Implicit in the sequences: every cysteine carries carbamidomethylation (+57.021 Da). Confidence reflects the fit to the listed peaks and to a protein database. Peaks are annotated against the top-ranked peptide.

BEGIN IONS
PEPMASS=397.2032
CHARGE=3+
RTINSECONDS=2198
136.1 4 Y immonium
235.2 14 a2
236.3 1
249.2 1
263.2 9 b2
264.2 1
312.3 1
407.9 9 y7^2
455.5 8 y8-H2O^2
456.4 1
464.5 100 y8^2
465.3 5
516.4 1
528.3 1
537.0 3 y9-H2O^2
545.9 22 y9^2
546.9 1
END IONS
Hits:
- VYLTANSEHR: confident, 99%
Chemical formula: C51H80N16O17
Calculated mass: 1188.5887 Da
Error: -0.8 ppm
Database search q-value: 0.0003
Protein match: Cytidylate kinase (cmk, Q6MP09)
Protein positions: 143-152
Species: Bdellovibrio bacteriovorus
Precursor neutral mass: 1188.588 Da
Order not fixed by the main ion series: T4-R10

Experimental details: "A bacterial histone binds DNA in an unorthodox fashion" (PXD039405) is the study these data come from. Sample details: organism: Bdellovibrio bacteriovorus; material: cells; extract: sucrose gradient top fraction (soluble cytosolic proteins); method: LTQ Orbitrap Velos, CID, 120 min stepped gradient. Peptides were produced with trypsin as the protease. The peptide ions were fragmented by CID. Fragments were measured at unit resolution, so match them within 0.5 m/z.